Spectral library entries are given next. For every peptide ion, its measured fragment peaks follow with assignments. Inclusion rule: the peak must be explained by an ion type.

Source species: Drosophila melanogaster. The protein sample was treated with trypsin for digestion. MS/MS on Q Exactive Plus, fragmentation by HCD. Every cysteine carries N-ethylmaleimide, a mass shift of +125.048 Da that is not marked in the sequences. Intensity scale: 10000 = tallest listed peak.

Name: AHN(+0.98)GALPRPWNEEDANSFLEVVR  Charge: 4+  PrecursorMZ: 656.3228
209.103 | 5777 "b2"
243.135 | 1096 "internal LE"
274.187 | 1535 "y2"
373.256 | 3349 "y3"
409.716 | 988 "b8^2+"
502.299 | 8988 "y4"
565.273 | 1120 "b6"
608.304 | 1312 "b11^2+"
615.383 | 10000 "y5"
620.947 | 1653 "b17^3+"
672.827 | 2159 "b12^2+"
737.347 | 1449 "b13^2+"
762.451 | 4350 "y6"
794.860 | 4700 "b14^2+"
830.378 | 3750 "b15^2+"
849.482 | 2644 "y7"
887.400 | 2208 "b16^2+"
921.910 | 2467 "b17-H2O^2+"
930.915 | 1724 "b17^2+"
963.524 | 1504 "y8"
Assignment confidence: 90%

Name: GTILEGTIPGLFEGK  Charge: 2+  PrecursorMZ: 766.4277
120.081 | 3762 "immonium F"
129.103 | 1852 "y1-H2O"
130.087 | 919 "y1-NH3"
147.113 | 1285 "y1"
204.134 | 710 "y2"
215.139 | 800 "internal TI"
243.134 | 1000 "internal LE"
254.150 | 4800 "b3-H2O"
272.160 | 2573 "b3"
333.177 | 715 "y3"
385.245 | 898 "b4"
401.203 | 822 "internal LEGT"
480.246 | 1050 "y4"
496.277 | 784 "b5-H2O"
544.278 | 866 "internal PGLFE"
654.346 | 945 "b7-H2O"
747.404 | 10000 "y7"
860.488 | 1145 "y8"
1018.558 | 3774 "y10"
1147.600 | 2507 "y11"
1260.683 | 896 "y12"
Assignment confidence: 90%

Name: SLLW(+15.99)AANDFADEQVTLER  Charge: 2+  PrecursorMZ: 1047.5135
173.129 | 3761 "a2"
175.119 | 3099 "y1"
201.123 | 6035 "b2"
274.118 | 1026 "internal W(+15.99)A"
304.162 | 1600 "y2"
314.207 | 1343 "b3"
316.166 | 2442 "internal LW(+15.99)"
417.245 | 1506 "y3"
498.271 | 1141 "b4-H2O"
516.282 | 998 "b4"
518.294 | 4246 "y4"
569.308 | 1223 "b5-H2O"
587.319 | 1380 "b5"
617.362 | 1621 "y5"
745.422 | 1968 "y6"
874.468 | 2290 "y7"
881.906 | 10000 "y15-H2O^2+"
989.492 | 4497 "y8"
1039.003 | 1018 "p-NH3^2+"
1060.526 | 5609 "y9"
1207.592 | 6294 "y10"
1322.624 | 3480 "y11"
1436.666 | 6972 "y12"
1507.702 | 8462 "y13"
1578.735 | 5601 "y14"
1762.795 | 1788 "y15-H2O"
1780.812 | 1873 "y15"
Assignment confidence: 90%